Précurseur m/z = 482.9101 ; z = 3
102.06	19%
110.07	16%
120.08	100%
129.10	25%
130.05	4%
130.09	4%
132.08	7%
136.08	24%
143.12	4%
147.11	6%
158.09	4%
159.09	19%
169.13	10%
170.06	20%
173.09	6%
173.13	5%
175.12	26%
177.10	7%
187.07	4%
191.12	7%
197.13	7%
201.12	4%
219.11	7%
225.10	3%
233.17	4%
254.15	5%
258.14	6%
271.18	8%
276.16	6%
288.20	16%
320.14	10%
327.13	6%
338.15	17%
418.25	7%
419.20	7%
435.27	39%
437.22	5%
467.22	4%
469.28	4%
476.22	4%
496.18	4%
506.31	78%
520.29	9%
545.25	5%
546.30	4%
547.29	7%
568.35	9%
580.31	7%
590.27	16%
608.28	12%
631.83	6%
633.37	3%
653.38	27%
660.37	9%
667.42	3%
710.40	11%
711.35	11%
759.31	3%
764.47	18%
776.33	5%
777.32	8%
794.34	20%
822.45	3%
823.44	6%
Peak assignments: [(102.06, "a1"), (110.07, "H immonium"), (120.08, "F immonium"), (158.09, "y1-NH3"), (173.09, "a2"), (175.12, "y1"), (187.07, "internal EG"), (219.11, "b4 2+"), (271.18, "y2-NH3"), (288.20, "y2"), (320.14, "b3-H2O"), (338.15, "b3"), (418.25, "y3-NH3"), (419.20, "b4-H2O"), (435.27, "y3"), (437.22, "b4"), (476.22, "b5-H2O"), (506.31, "y4"), (590.27, "b6-H2O"), (608.28, "b6"), (653.38, "y5"), (710.40, "y6"), (776.33, "b8-H2O"), (777.32, "b8-NH3"), (794.34, "b8")]
What it could be:
1. EAHVGNEGFAFIR, 99%
Mods: none
Chemical formula: C65H95N19O19
Monoisotopic mass: 1445.7052 Da
Precursor error: +2.3 ppm
Backbone bonds with an ion: 9 of 12
Protein match: ATP-dependent DEAD/H RNA helicase, putative (Tb03.48O8.220, Q582X2)
Neutral mass: 1445.708 Da
Stretches of unproven order: E1-H3, G5-N6

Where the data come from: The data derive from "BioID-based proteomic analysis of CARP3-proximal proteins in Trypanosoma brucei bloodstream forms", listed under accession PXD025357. The sample originates from Trypanosoma brucei. The sample: material: cells; time: bloodstream form. The enzyme used for digestion was trypsin. Instrument | Q Exactive. Fragment m/z values are singly charged equivalents where a charge could be assigned, and as recorded otherwise.